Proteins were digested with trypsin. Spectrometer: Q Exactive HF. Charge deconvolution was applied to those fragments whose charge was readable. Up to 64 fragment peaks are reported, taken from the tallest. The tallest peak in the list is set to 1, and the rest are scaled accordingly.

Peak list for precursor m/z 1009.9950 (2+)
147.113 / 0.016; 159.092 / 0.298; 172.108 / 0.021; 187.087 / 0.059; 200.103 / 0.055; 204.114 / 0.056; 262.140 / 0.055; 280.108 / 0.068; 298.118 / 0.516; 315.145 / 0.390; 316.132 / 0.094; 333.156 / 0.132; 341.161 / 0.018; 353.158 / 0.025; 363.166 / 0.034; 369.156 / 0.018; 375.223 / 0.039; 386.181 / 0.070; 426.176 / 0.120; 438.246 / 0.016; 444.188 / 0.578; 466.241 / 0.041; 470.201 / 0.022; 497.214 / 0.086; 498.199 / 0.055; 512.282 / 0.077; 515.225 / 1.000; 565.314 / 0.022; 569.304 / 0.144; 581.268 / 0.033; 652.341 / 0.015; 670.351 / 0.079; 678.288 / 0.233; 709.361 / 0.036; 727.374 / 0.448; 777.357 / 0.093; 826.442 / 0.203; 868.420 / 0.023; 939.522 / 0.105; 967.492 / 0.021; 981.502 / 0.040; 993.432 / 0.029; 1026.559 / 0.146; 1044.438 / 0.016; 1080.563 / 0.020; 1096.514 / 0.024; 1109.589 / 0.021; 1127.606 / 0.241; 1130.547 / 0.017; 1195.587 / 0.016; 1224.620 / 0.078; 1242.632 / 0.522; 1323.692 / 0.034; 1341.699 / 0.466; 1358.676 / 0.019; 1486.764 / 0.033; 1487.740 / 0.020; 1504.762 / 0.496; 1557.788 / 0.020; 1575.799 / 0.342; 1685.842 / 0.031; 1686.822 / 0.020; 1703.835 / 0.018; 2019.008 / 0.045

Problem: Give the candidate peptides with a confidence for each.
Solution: [+42.0106]-SWQAYVDTSLVGTGHIDK
ID confidence: 0.99

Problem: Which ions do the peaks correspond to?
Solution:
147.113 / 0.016 y1; 159.092 / 0.298 immonium W; 172.108 / 0.021 int(QA-CO); 187.087 / 0.059 unassigned; 200.103 / 0.055 int(QA); 204.114 / 0.056 unassigned; 262.140 / 0.055 y2; 280.108 / 0.068 unassigned; 298.118 / 0.516 b2-H2O; 315.145 / 0.390 int(WQ); 316.132 / 0.094 b2; 333.156 / 0.132 unassigned; 341.161 / 0.018 unassigned; 353.158 / 0.025 int(GTGH); 363.166 / 0.034 int(QAY); 369.156 / 0.018 unassigned; 375.223 / 0.039 y3; 386.181 / 0.070 int(WQA); 426.176 / 0.120 b3-H2O; 438.246 / 0.016 unassigned; 444.188 / 0.578 b3; 466.241 / 0.041 unassigned; 470.201 / 0.022 unassigned; 497.214 / 0.086 b4-H2O; 498.199 / 0.055 b4-NH3; 512.282 / 0.077 y4; 515.225 / 1.000 b4; 565.314 / 0.022 unassigned; 569.304 / 0.144 y5; 581.268 / 0.033 unassigned; 652.341 / 0.015 y6-H2O; 670.351 / 0.079 y6; 678.288 / 0.233 b5; 709.361 / 0.036 y7-H2O; 727.374 / 0.448 y7; 777.357 / 0.093 b6; 826.442 / 0.203 y8; 868.420 / 0.023 unassigned; 939.522 / 0.105 y9; 967.492 / 0.021 unassigned; 981.502 / 0.040 unassigned; 993.432 / 0.029 b8; 1026.559 / 0.146 y10; 1044.438 / 0.016 unassigned; 1080.563 / 0.020 unassigned; 1096.514 / 0.024 unassigned; 1109.589 / 0.021 y11-H2O; 1127.606 / 0.241 y11; 1130.547 / 0.017 unassigned; 1195.587 / 0.016 unassigned; 1224.620 / 0.078 y12-H2O; 1242.632 / 0.522 y12; 1323.692 / 0.034 y13-H2O; 1341.699 / 0.466 y13; 1358.676 / 0.019 unassigned; 1486.764 / 0.033 y14-H2O; 1487.740 / 0.020 y14-NH3; 1504.762 / 0.496 y14; 1557.788 / 0.020 y15-H2O; 1575.799 / 0.342 y15; 1685.842 / 0.031 y16-H2O; 1686.822 / 0.020 y16-NH3; 1703.835 / 0.018 unassigned; 2019.008 / 0.045 unassigned

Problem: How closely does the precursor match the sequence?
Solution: Theory gives m/z 1009.9945; the error is then +0.5 ppm.

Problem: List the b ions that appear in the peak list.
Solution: b2, b3, b4, b5, b6 and b8.

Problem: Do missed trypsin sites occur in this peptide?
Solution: The peptide contains none.